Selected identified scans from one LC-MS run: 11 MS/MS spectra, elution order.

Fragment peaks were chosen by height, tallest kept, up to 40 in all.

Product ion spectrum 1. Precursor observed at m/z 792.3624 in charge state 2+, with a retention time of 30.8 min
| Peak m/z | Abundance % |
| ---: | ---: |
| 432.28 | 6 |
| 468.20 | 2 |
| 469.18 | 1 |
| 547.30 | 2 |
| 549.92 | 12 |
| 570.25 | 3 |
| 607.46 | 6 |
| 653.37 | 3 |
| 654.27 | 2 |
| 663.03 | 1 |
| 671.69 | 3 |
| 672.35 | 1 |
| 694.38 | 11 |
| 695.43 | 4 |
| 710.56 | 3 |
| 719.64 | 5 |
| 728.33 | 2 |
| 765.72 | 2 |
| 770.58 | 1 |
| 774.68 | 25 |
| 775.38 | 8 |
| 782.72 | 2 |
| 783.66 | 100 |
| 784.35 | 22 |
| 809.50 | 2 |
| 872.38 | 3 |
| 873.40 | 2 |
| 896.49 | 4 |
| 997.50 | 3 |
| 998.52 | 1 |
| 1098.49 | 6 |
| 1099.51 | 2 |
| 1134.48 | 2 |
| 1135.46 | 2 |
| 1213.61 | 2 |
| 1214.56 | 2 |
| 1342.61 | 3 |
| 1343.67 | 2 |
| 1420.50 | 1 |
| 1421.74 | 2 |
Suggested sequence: QIEDTTSDFDREK
Conf.: high
Other candidates: none close
Calculated monoisotopic mass: 1582.7111 Da
Source protein: Chaperonin GroEL (groEL, A0A1M5YVS5)
Protein positions: 350-362
Residues the ladder does not order: R11-K13
Identified fragments: 432.28 -> y3, 547.30 -> y4, 694.38 -> y5, 896.49 -> y7, 997.50 -> y8, 1098.49 -> y9, 549.92 -> y9^2, 1213.61 -> y10, 607.46 -> y10^2, 1342.61 -> y11, 671.69 -> y11^2, 728.33 -> y12^2, 775.38 -> b7, 468.20 -> b4-H2O, 570.25 -> b5-NH3, 872.38 -> b8-H2O, 1134.48 -> b10-H2O, 783.66 -> prec-H2O^2, 695.43 -> y5 iso1, 998.52 -> y8 iso1, 1099.51 -> y9 iso1, 1214.56 -> y10 iso1, 1343.67 -> y11 iso1

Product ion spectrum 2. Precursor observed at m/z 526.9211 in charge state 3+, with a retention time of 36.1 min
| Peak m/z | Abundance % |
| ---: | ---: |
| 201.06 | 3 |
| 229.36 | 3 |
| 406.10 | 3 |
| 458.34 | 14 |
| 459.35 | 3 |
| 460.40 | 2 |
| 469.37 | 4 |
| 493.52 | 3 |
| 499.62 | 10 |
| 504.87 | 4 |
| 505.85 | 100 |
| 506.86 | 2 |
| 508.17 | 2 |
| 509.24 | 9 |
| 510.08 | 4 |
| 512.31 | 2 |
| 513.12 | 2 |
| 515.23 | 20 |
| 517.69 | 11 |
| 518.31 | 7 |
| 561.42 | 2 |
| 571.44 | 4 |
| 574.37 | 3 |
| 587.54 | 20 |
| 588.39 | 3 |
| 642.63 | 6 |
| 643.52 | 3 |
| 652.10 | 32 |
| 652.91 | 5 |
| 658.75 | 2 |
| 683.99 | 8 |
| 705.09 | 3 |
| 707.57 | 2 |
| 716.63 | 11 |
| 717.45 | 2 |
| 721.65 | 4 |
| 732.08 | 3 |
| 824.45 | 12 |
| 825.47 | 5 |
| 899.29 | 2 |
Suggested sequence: M(ox)EEMRDEALPITK
Conf.: high
Other candidates: none close
Calculated monoisotopic mass: 1577.7429 Da
Source protein: Uridine kinase (SAMN02745229_01534, A0A1M5YJ35)
Protein positions: 127-139
Residues the ladder does not order: M4-E7, P10-K13
Identified fragments: 458.34 -> y4, 571.44 -> y5, 587.54 -> y10^2, 652.10 -> y11^2, 716.63 -> y12^2, 406.10 -> b3, 469.37 -> b7^2, 504.87 -> b8^2, 561.42 -> b9^2, 509.24 -> a4, 459.35 -> y4 iso1

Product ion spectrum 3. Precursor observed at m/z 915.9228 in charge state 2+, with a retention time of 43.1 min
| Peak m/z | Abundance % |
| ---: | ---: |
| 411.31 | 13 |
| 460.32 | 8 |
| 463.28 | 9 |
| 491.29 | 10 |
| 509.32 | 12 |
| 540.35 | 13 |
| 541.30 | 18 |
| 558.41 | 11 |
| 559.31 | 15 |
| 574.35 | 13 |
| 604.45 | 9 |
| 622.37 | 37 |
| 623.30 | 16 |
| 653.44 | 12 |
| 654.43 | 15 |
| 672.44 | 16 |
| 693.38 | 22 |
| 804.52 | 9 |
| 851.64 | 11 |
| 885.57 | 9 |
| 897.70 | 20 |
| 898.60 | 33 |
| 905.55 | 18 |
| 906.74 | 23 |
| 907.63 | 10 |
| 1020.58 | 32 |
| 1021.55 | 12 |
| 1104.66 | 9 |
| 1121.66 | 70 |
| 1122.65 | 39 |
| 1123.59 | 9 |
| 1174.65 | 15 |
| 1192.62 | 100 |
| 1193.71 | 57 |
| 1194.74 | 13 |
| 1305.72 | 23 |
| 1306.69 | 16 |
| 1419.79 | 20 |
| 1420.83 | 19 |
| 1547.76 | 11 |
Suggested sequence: GPEGANLATDTTEYTYK
Conf.: high
Other candidates: none close
Calculated monoisotopic mass: 1829.8319 Da
Source protein: Endoglucanase (SAMN02745229_03089, A0A1M6B4H7)
Protein positions: 480-496
Residues the ladder does not order: G1-E3, G4-A5, T12-E13, T15-K17
Identified fragments: 411.31 -> y3, 574.35 -> y4, 804.52 -> y6, 905.55 -> y7, 1020.58 -> y8, 1121.66 -> y9, 1192.62 -> y10, 1305.72 -> y11, 653.44 -> y11^2, 1419.79 -> y12, 1547.76 -> y14, 1104.66 -> y9-NH3, 1174.65 -> y10-H2O, 509.32 -> b6-NH3, 622.37 -> b7-NH3, 693.38 -> b8-NH3, 623.30 -> b7-NH3 iso1, 1021.55 -> y8 iso1, 1122.65 -> y9 iso1, 1193.71 -> y10 iso1, 1306.69 -> y11 iso1

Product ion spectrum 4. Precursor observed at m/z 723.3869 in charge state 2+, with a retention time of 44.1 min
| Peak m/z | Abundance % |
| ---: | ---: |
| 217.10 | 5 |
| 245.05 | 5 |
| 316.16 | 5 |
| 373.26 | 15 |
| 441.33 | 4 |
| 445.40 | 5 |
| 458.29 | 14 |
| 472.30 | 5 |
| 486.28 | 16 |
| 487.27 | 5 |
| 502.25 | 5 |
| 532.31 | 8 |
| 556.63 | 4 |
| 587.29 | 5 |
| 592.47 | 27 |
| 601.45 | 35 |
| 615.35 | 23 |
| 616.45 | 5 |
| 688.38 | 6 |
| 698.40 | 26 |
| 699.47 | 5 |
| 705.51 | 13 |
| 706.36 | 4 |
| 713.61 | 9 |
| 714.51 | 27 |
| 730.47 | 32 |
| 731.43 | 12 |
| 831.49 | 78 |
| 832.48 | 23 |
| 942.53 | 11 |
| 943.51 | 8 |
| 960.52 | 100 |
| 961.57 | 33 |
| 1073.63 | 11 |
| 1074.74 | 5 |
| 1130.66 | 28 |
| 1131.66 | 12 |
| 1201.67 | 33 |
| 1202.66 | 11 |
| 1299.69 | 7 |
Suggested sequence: MIAGLETPTSGQIK
Conf.: high
Other candidates: none close
Calculated monoisotopic mass: 1444.7596 Da
Source protein: ABC transporter (SAMN02745229_03480, A0A1M6DA52)
Protein positions: 48-61
Residues the ladder does not order: M1-I2, P8-T9, G11-I13
Identified fragments: 445.40 -> y4, 532.31 -> y5, 730.47 -> y7, 831.49 -> y8, 960.52 -> y9, 1073.63 -> y10, 1130.66 -> y11, 1201.67 -> y12, 601.45 -> y12^2, 245.05 -> b2, 316.16 -> b3, 373.26 -> b4, 486.28 -> b5, 615.35 -> b6, 1299.69 -> b13, 942.53 -> y9-H2O, 592.47 -> y12-H2O^2, 698.40 -> b7-H2O, 217.10 -> a2, 458.29 -> a5, 587.29 -> a6, 688.38 -> a7, 714.51 -> prec-H2O^2, 487.27 -> b5 iso1, 699.47 -> b7-H2O iso1, 731.43 -> y7 iso1, 832.48 -> y8 iso1, 961.57 -> y9 iso1, 1074.74 -> y10 iso1, 1131.66 -> y11 iso1, 1202.66 -> y12 iso1

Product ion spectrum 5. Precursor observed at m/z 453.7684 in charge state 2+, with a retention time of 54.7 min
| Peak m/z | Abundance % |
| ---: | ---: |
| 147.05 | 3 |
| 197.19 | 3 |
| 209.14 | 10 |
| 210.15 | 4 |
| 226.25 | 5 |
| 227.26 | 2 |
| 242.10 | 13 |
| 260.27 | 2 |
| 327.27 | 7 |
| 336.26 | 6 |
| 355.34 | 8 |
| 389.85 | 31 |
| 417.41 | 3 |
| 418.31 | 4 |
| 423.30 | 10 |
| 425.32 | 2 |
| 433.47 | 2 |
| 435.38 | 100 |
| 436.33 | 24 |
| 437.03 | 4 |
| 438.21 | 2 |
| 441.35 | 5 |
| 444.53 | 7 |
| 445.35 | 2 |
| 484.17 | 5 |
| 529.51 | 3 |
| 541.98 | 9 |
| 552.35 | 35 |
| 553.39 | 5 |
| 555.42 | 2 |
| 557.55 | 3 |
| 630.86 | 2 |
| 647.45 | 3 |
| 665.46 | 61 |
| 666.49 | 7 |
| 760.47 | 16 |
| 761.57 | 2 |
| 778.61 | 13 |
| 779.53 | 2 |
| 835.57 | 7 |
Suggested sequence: AGLLEYIK
Conf.: high
Other candidates: none close
Calculated monoisotopic mass: 905.5222 Da
Source protein: peptidylprolyl isomerase (SAMN02745229_02858, A0A1M6A0D5)
Protein positions: 231-238
Residues the ladder does not order: none
Identified fragments: 147.05 -> y1, 260.27 -> y2, 423.30 -> y3, 552.35 -> y4, 665.46 -> y5, 778.61 -> y6, 389.85 -> y6^2, 835.57 -> y7, 418.31 -> y7^2, 242.10 -> b3, 355.34 -> b4, 760.47 -> b7, 327.27 -> a4, 553.39 -> y4 iso1, 666.49 -> y5 iso1, 779.53 -> y6 iso1

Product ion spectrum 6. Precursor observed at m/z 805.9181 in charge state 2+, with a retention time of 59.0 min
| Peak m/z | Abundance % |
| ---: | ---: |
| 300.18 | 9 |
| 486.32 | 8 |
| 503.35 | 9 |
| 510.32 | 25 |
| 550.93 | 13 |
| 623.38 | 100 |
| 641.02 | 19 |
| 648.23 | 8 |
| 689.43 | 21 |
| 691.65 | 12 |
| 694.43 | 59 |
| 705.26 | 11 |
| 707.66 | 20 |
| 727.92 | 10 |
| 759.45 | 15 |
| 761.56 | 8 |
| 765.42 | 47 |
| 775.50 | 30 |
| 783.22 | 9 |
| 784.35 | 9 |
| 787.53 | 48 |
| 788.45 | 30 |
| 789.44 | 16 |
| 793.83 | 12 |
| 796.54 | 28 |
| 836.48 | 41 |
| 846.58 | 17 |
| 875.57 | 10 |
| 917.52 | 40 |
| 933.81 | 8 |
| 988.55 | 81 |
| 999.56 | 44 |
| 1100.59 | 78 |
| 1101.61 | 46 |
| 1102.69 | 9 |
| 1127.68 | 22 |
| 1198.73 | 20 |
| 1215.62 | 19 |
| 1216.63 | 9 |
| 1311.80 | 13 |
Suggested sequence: IWLAQYAAAPTYSR
Conf.: high
Other candidates: none close
Calculated monoisotopic mass: 1609.8253 Da
Source protein: Ig-like domain (Group 2) (SAMN02745229_02748, A0A1M5ZVN4)
Protein positions: 1146-1159
Residues the ladder does not order: I1-W2, P10-R14
Identified fragments: 623.38 -> y5, 694.43 -> y6, 765.42 -> y7, 836.48 -> y8, 999.56 -> y9, 1127.68 -> y10, 1198.73 -> y11, 1311.80 -> y12, 300.18 -> b2, 775.50 -> b6, 846.58 -> b7, 917.52 -> b8, 988.55 -> b9, 648.23 -> y12-NH3^2

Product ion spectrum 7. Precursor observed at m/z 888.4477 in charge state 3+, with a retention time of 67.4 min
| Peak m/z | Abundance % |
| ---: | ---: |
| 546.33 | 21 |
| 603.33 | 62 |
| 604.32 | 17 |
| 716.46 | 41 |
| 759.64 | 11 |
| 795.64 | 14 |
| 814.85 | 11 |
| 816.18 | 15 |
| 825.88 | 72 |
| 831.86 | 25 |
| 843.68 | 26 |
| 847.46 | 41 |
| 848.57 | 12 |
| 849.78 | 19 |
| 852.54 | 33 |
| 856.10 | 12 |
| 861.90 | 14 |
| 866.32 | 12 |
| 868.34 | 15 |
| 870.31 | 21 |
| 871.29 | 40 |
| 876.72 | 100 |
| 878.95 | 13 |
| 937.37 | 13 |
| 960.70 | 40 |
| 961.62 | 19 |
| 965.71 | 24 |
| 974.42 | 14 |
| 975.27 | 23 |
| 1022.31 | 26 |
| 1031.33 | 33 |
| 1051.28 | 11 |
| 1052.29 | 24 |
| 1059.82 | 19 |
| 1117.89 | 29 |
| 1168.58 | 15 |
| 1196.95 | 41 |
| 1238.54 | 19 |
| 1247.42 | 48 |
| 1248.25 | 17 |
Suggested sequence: VATGTMDDIEIDKSNILMIGPTGSGK
Conf.: high
Other candidates: none close
Calculated monoisotopic mass: 2662.3194 Da
Source protein: ATP-dependent Clp protease ATP-binding subunit ClpX (SAMN02745229_00892, A0A1M5V6J9)
Protein positions: 181-206
Residues the ladder does not order: V1-A2, G4-T5, I9-E10, D12-I16, P21-K26
Identified fragments: 546.33 -> y6, 603.33 -> y7, 716.46 -> y8, 847.46 -> y9, 960.70 -> y10, 759.64 -> y15^2, 816.18 -> y16^2, 937.37 -> y18^2, 1052.29 -> y20^2, 1117.89 -> y21^2, 1196.95 -> y23^2, 1247.42 -> y24^2, 831.86 -> y24^3, 852.54 -> b16^2, 974.42 -> b18^2, 1031.33 -> b19^2, 1059.82 -> b20^2, 843.68 -> b16-H2O^2, 965.71 -> b18-H2O^2, 604.32 -> y7 iso1, 848.57 -> y9 iso1, 961.62 -> y10 iso1

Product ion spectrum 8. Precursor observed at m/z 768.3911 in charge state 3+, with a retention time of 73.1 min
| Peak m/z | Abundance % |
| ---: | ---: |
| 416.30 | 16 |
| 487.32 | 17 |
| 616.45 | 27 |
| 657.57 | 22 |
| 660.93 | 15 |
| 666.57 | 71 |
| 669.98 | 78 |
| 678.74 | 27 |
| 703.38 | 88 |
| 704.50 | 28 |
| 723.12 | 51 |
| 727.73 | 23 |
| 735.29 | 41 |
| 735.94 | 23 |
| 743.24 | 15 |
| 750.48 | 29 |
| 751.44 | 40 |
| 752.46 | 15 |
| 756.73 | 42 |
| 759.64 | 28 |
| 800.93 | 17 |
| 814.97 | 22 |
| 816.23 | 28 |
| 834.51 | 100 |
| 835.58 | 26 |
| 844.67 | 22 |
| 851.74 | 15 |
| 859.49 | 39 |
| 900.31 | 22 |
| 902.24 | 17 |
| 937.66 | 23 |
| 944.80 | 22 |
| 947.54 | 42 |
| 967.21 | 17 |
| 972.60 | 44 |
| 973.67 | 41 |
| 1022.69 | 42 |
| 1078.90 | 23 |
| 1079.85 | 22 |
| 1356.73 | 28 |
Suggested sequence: LNAMATAGELPDTAIMSEAGVLK
Conf.: high
Other candidates: none close
Calculated monoisotopic mass: 2302.1549 Da
Source protein: Multiple sugar transport system substrate-binding protein (SAMN02745229_00141, A0A1M5PZ88)
Protein positions: 103-125
Residues the ladder does not order: L1-M4, G8-E9, P11-A14, G20-V21, L22-K23
Identified fragments: 416.30 -> y4, 487.32 -> y5, 616.45 -> y6, 703.38 -> y7, 834.51 -> y8, 947.54 -> y9, 666.57 -> y13^2, 723.12 -> y14^2, 816.23 -> y16^2, 851.74 -> y17^2, 902.24 -> y18^2, 937.66 -> y19^2, 859.49 -> b9, 972.60 -> b10, 1356.73 -> b14, 678.74 -> b14^2, 735.29 -> b15^2, 800.93 -> b16^2, 844.67 -> b17^2, 944.80 -> b19^2, 1022.69 -> b21^2, 657.57 -> y13-H2O^2, 669.98 -> b14-H2O^2, 704.50 -> y7 iso1, 835.58 -> y8 iso1

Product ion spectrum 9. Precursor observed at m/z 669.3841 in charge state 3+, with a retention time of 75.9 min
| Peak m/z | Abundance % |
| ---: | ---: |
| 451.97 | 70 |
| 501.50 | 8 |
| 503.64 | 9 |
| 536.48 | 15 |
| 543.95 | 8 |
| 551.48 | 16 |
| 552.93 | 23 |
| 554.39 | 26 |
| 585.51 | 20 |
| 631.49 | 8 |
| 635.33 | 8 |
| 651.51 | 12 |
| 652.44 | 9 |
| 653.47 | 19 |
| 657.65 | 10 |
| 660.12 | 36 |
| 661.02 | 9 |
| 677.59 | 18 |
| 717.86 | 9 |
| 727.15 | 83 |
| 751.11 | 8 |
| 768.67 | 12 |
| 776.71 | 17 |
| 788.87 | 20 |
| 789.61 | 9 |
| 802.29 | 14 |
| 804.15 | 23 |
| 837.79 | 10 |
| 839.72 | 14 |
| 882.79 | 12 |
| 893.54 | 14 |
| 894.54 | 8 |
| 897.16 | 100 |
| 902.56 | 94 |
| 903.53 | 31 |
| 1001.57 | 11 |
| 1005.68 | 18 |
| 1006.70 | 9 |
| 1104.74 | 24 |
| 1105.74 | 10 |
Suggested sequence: EIVLVVPSPAVPLDTDTIK
Conf.: fairly high
Other candidates: none close
Calculated monoisotopic mass: 2005.1347 Da
Source protein: UDP-N-acetylmuramoylalanine--D-glutamate ligase (murD, A0A1M5TUS8)
Protein positions: 70-88
Residues the ladder does not order: E1-I2, V3-L4, P7-S8, P9-A10, P12-K19
Identified fragments: 902.56 -> y8, 451.97 -> y8^2, 1001.57 -> y9, 501.50 -> y9^2, 585.51 -> y11^2, 677.59 -> y13^2, 727.15 -> y14^2, 776.71 -> y15^2, 882.79 -> y17^2, 554.39 -> b5, 653.47 -> b6, 1005.68 -> b10, 503.64 -> b10^2, 1104.74 -> b11, 552.93 -> b11^2, 543.95 -> b11-H2O^2, 903.53 -> y8 iso1, 1006.70 -> b10 iso1, 1105.74 -> b11 iso1

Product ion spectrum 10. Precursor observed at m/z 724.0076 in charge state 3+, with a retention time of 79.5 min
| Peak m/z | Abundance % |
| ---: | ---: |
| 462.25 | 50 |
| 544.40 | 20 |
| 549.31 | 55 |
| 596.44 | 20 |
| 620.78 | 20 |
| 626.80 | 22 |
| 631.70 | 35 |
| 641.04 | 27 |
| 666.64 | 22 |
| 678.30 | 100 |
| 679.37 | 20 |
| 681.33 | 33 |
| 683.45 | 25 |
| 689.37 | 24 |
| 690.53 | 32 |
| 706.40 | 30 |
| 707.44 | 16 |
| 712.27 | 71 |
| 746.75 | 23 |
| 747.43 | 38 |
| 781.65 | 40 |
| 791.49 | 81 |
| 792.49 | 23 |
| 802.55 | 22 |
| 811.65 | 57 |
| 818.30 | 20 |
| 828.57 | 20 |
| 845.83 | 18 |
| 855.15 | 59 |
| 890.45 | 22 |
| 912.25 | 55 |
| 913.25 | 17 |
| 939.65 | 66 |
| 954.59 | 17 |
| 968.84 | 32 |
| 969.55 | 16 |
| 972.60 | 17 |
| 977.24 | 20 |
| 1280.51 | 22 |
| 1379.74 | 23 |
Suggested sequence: EYPEDLADFEAVLESDLSK
Conf.: fairly high
Other candidates: none close
Calculated monoisotopic mass: 2169.0001 Da
Source protein: Condensation domain-containing protein (SAMN02745229_02180, A0A1M5ZDZ8)
Protein positions: 163-181
Residues the ladder does not order: E1-Y2, P3-L6, D8-A11, S18-K19
Identified fragments: 462.25 -> y4, 549.31 -> y5, 678.30 -> y6, 791.49 -> y7, 890.45 -> y8, 712.27 -> y13^2, 939.65 -> y17^2, 818.30 -> b7, 1280.51 -> b11, 641.04 -> b11^2, 1379.74 -> b12, 690.53 -> b12^2, 746.75 -> b13^2, 811.65 -> b14^2, 855.15 -> b15^2, 912.25 -> b16^2, 968.84 -> b17^2, 596.44 -> b10-H2O^2, 681.33 -> b12-H2O^2, 802.55 -> b14-H2O^2, 845.83 -> b15-H2O^2, 679.37 -> y6 iso1, 792.49 -> y7 iso1

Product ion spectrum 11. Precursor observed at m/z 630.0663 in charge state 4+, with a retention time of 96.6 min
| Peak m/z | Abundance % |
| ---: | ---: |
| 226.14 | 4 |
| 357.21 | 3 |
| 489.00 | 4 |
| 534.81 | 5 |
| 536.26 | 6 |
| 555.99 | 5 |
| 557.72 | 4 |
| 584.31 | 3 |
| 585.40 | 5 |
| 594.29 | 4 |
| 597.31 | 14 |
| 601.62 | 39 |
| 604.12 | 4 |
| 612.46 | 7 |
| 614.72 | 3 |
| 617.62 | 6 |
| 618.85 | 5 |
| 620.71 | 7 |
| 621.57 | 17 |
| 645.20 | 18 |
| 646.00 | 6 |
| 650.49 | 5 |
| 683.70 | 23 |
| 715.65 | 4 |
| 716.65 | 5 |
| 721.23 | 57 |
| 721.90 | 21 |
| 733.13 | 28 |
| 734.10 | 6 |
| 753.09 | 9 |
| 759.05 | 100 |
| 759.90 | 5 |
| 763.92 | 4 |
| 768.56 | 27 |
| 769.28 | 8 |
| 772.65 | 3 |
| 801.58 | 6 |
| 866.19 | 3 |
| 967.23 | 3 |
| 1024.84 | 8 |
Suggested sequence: DKLIDAMEHPEKPEYANFTIR
Conf.: high
Other candidates: none close
Calculated monoisotopic mass: 2516.2370 Da
Source protein: Formate acetyltransferase (SAMN02745229_02783, A0A1M5ZWD1)
Protein positions: 716-736
Residues the ladder does not order: D1-K2, I4-D5, M7-H9, P10-P13, E14-Y15, F18-R21
Identified fragments: 536.26 -> y4, 650.49 -> y5, 721.23 -> y6, 733.13 -> y12^2, 621.57 -> y15^3, 967.23 -> y16^2, 645.20 -> y16^3, 759.05 -> y19^3, 357.21 -> b3, 585.40 -> b5, 753.09 -> b13^2, 226.14 -> b2-H2O, 769.28 -> b7-H2O

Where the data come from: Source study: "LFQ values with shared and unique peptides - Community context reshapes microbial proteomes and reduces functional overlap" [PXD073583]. Experimental condition: medium: YCFA medium. Proteolysis was carried out with trypsin. Fragmentation was done with CID. Low-resolution MS/MS; allow 0.5 m/z on fragment masses.